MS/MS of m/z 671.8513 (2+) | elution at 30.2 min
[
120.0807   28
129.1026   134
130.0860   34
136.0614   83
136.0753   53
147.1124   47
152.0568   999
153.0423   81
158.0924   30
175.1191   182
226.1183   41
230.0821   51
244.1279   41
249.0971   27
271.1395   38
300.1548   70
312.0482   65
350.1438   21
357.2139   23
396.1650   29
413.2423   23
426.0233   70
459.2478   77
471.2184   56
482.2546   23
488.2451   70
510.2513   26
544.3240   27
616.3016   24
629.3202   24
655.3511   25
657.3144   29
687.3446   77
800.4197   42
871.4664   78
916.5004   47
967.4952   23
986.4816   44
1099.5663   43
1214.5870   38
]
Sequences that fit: {"KDLDALAQPSER": "very strong, 99%"}
Chemical formula: C56H95N17O21
Intensity explained: 29%
Backbone bonds with an ion: 9 of 11
From protein: Pyruvate dehydrogenase [ubiquinone] (poxB, B4F191)
Neutral mass: 1341.688 Da
Order not fixed by the main ion series: P9-E11
Interpreted peaks: {"158.0924": "y1-NH3+", "175.1191": "y1+", "226.1183": "b2-H2O+", "244.1279": "b2+", "300.1548": "LDA internal", "357.2139": "b3+", "471.2184": "y4-NH3+", "488.2451": "y4+", "616.3016": "y5+", "687.3446": "y6+", "800.4197": "y7+", "871.4664": "y8+", "986.4816": "y9+", "1099.5663": "y10+", "1214.5870": "y11+"}

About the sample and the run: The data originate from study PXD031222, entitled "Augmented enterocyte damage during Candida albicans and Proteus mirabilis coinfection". Organisms in this study: Candida albicans and Proteus mirabilis HI4320. The sample: strain: HI4320; medium: KBM cell culture medium; treatment: none (unconditioned medium); time: 5 h. Proteins were proteolysed with trypsin. Source instrument: Q Exactive HF.